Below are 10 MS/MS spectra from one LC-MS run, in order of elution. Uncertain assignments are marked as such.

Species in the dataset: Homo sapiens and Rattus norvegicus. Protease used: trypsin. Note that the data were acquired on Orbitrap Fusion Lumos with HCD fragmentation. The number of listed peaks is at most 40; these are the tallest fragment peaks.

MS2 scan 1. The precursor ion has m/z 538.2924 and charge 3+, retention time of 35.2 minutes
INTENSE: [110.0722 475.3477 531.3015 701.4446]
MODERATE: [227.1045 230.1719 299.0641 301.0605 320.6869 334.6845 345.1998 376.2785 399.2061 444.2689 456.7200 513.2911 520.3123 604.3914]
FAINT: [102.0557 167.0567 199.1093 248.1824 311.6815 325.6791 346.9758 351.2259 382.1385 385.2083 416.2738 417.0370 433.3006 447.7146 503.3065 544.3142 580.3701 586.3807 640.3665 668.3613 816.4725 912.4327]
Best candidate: [+229.1629]-DVSHEDPEVK[+229.1629] - near certain
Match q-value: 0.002 | Termini: one end was not made by the enzyme
Fragment matches:
* 102.0557 = immonium E
* 110.0722 = immonium H
* 199.1093 = int. PE-CO
* 227.1045 = int. PE
* 230.1719 = tag ion
* 325.6791 = b4-H2O++
* 334.6845 = b4++
* 345.1998 = b1
* 351.2259 = y4++
* 376.2785 = y1
* 382.1385 = int. HED
* 399.2061 = b5++
* 416.2738 = a2
* 444.2689 = b2
* 447.7146 = b6-H2O++
* 456.7200 = b6++
* 475.3477 = y2
* 503.3065 = a3
* 513.2911 = b3-H2O
* 531.3015 = b3
* 586.3807 = y3-H2O
* 604.3914 = y3
* 640.3665 = a4
* 668.3613 = b4
* 701.4446 = y4
* 816.4725 = y5
* 912.4327 = b6

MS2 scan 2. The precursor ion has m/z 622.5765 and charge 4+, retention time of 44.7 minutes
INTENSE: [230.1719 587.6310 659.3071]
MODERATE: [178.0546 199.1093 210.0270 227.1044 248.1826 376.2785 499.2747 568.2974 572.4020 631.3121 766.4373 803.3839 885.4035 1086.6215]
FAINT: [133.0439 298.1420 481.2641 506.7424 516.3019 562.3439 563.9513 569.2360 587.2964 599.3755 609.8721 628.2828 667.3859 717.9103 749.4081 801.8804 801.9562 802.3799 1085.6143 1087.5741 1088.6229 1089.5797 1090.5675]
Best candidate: [+229.1629]-E[-18.0106]GTC[+57.0215]PEAPTDEC[+57.0215]K[+229.1629]PVK[+229.1629] - toss-up; else [+229.1629]-EGT[-18.0106]C[+57.0215]PEAPTDEC[+57.0215]K[+229.1629]PVK[+229.1629] - toss-up
Taxon: Homo sapiens
Fragment matches (top candidate):
* 133.0439 = immonium C(cam)
* 230.1719 = tag ion
* 298.1420 = int. PEA
* 376.2785 = y1
* 481.2641 = b3-H2O
* 499.2747 = b3
* 572.4020 = y3
* 609.8721 = y6++
* 631.3121 = a4
* 659.3071 = b4
* 667.3859 = y7++
* 717.9103 = y8++
* 766.4373 = y9++
* 801.9562 = y10++
* 885.4035 = b6

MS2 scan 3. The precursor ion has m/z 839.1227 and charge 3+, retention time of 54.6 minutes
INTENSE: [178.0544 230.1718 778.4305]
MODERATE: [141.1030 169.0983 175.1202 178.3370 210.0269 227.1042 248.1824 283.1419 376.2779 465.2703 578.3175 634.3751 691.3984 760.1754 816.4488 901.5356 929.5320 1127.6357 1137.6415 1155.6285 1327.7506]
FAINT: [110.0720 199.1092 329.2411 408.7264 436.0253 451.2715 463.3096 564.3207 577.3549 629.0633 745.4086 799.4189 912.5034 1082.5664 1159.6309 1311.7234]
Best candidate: [+229.1629]-RTEEALPEVTPANVSGGGGSK[+229.1629] via the M+1 peak - near certain
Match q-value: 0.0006
Fragment matches:
* 230.1718 = tag ion
* 283.1419 = int. PAN
* 376.2779 = y1
* 408.7264 = b5++
* 463.3096 = y2
* 465.2703 = b6++
* 577.3549 = y4
* 578.3175 = b8++
* 634.3751 = y5
* 691.3984 = y6
* 745.4086 = b4
* 778.4305 = y7
* 799.4189 = b5-NH3
* 816.4488 = b5
* 901.5356 = a6
* 929.5320 = b6
* 1127.6357 = a8
* 1155.6285 = b8
* 1159.6309 = y11

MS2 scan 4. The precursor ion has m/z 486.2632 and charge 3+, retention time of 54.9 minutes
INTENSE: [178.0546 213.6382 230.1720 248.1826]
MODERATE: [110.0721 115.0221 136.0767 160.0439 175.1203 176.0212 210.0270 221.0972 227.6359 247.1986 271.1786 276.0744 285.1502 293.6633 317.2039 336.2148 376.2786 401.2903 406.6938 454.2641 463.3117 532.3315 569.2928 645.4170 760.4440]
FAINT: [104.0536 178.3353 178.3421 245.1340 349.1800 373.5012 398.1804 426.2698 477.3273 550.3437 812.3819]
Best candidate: [+229.1629]-SHDQDIMLLR - near certain
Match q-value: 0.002 | Taxon: Homo sapiens | Termini: one end was not made by the enzyme
Fragment matches:
* 104.0536 = immonium M
* 110.0721 = immonium H
* 175.1203 = y1
* 227.6359 = b2++
* 230.1720 = tag ion
* 271.1786 = y2-NH3
* 285.1502 = b3++
* 317.2039 = b1
* 349.1800 = b4++
* 398.1804 = b5-NH3++
* 401.2903 = y3
* 406.6938 = b5++
* 426.2698 = a2
* 454.2641 = b2
* 532.3315 = y4
* 569.2928 = b3
* 645.4170 = y5
* 760.4440 = y6
* 812.3819 = b5

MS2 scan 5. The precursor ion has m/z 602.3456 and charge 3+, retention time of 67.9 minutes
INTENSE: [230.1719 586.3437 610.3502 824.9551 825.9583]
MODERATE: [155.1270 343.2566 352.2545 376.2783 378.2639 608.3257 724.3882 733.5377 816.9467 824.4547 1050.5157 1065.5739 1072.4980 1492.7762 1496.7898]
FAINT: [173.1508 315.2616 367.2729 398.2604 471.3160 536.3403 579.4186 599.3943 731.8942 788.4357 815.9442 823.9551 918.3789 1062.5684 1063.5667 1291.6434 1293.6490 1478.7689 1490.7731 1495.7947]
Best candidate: [+229.1629]-IQDWYDK[+229.1629]K[+229.1629] plus a sodium ion in place of a proton (+21.982 Da), site not determined - very likely
Taxon: Homo sapiens
Fragment matches:
* 230.1719 = tag ion
* 315.2616 = a1
* 343.2566 = b1
* 367.2729 = y2++
* 376.2783 = y1
* 471.3160 = b2
* 586.3437 = b3
* 610.3502 = y5++
* 731.8942 = y7++
* 733.5377 = y2
* 1072.4980 = b6

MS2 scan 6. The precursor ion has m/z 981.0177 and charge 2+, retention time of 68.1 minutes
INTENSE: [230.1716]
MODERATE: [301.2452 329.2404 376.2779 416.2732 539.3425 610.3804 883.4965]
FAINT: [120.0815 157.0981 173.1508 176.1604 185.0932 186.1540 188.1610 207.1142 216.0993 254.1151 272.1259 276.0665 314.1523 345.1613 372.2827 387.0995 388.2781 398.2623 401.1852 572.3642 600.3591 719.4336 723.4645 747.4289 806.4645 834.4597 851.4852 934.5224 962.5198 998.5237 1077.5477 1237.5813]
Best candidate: [+229.1629]-VSPSFSQN[+0.9840]C[+57.0215]LAYK[+229.1629] via the M+1 peak - very likely
Taxon: Homo sapiens
Fragment matches:
* 120.0815 = immonium F
* 157.0981 = int. SP-CO
* 185.0932 = int. SP
* 216.0993 = int. SQ
* 230.1716 = tag ion
* 254.1151 = int. SPS-H2O
* 272.1259 = int. SPS
* 276.0665 = int. N[+0.9840]C[+57.0215]
* 301.2452 = a1
* 329.2404 = b1
* 345.1613 = int. C[+57.0215]LA
* 376.2779 = y1
* 388.2781 = a2
* 398.2623 = b2-H2O
* 416.2732 = b2
* 539.3425 = y2
* 572.3642 = a4
* 600.3591 = b4
* 610.3804 = y3
* 719.4336 = a5
* 723.4645 = y4
* 747.4289 = b5
* 806.4645 = a6
* 834.4597 = b6
* 883.4965 = y5
* 934.5224 = a7
* 962.5198 = b7
* 998.5237 = y6
* 1077.5477 = b8
* 1237.5813 = b9

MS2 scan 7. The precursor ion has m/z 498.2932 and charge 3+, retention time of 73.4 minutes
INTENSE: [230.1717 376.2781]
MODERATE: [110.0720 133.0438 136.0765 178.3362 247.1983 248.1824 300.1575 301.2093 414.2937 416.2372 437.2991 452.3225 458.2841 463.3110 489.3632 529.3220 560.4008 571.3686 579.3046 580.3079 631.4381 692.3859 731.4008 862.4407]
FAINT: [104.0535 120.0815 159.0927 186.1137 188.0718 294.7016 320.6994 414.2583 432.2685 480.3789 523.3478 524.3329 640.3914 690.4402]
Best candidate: [+229.1629]-K[+100.0160]LC[+57.0215]MAALK[+229.1629] - very likely
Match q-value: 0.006
Fragment matches:
* 104.0535 = immonium M
* 133.0438 = immonium C(cam)
* 230.1717 = tag ion
* 376.2781 = y1
* 458.2841 = b1
* 489.3632 = y2
* 560.4008 = y3
* 571.3686 = b2
* 631.4381 = y4
* 731.4008 = b3
* 862.4407 = b4

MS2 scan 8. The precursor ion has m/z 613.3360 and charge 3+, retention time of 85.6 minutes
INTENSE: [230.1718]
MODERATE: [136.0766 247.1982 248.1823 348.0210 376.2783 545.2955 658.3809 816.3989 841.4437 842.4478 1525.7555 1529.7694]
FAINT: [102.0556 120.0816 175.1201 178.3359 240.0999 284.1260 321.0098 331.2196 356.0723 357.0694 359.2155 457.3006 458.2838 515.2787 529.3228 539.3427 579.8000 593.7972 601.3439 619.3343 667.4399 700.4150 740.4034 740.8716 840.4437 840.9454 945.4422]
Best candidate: [+229.1629]-EGLYITEEIYK[+229.1629] + a sodium ion in place of a proton (+21.982 Da) (site open) - toss-up
Fragment matches:
* 102.0556 = immonium E
* 136.0766 = immonium Y
* 230.1718 = tag ion
* 331.2196 = a1
* 359.2155 = b1
* 376.2783 = y1
* 529.3228 = b3
* 539.3427 = y2
* 740.4034 = y10++

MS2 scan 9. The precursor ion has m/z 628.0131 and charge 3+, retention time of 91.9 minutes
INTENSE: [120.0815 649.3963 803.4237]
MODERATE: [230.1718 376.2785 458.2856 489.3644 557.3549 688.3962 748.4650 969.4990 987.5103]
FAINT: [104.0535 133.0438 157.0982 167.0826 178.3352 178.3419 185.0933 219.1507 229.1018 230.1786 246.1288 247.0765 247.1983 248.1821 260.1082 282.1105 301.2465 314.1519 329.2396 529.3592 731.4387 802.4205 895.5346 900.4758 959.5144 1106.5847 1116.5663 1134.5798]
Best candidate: [+229.1629]-VEVMDPSFVC[+57.0215]LK[+229.1629] - near certain
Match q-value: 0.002 | Taxon: Homo sapiens | Termini: one end was not made by the enzyme
Fragment matches:
* 104.0535 = immonium M
* 120.0815 = immonium F
* 133.0438 = immonium C(cam)
* 157.0982 = int. PS-CO
* 167.0826 = int. PS-H2O
* 185.0933 = int. PS
* 230.1718 = tag ion
* 247.0765 = int. MD
* 260.1082 = int. VC[+57.0215]
* 301.2465 = a1
* 329.2396 = b1
* 376.2785 = y1
* 458.2856 = b2
* 489.3644 = y2
* 529.3592 = a3
* 557.3549 = b3
* 649.3963 = y3
* 688.3962 = b4
* 731.4387 = y4-NH3
* 748.4650 = y4
* 803.4237 = b5
* 895.5346 = y5
* 900.4758 = b6
* 959.5144 = a7
* 969.4990 = b7-H2O
* 987.5103 = b7
* 1106.5847 = a8
* 1116.5663 = b8-H2O
* 1134.5798 = b8

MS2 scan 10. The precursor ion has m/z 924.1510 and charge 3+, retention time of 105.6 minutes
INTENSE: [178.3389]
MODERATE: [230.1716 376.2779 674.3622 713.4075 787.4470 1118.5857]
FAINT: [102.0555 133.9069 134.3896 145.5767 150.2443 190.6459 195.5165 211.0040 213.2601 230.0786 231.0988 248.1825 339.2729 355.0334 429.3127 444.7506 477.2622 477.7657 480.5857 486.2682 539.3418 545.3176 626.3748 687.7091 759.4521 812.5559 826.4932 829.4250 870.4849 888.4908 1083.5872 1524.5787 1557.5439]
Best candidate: [+229.1629]-SK[+100.0160]ELTTEIDNNIEQISSYK[+229.1629] - very likely
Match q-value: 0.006 | Taxon: Homo sapiens
Fragment matches:
* 102.0555 = immonium E
* 230.0786 = int. DN
* 230.1716 = tag ion
* 231.0988 = int. TE
* 376.2779 = y1
* 444.7506 = b5++
* 486.2682 = b6-H2O++
* 539.3418 = y2
* 545.3176 = b2
* 626.3748 = y3
* 674.3622 = b3
* 713.4075 = y4
* 759.4521 = a4
* 787.4470 = b4
* 826.4932 = y5
* 870.4849 = b5-H2O
* 888.4908 = b5
* 1083.5872 = y7
* 1118.5857 = b7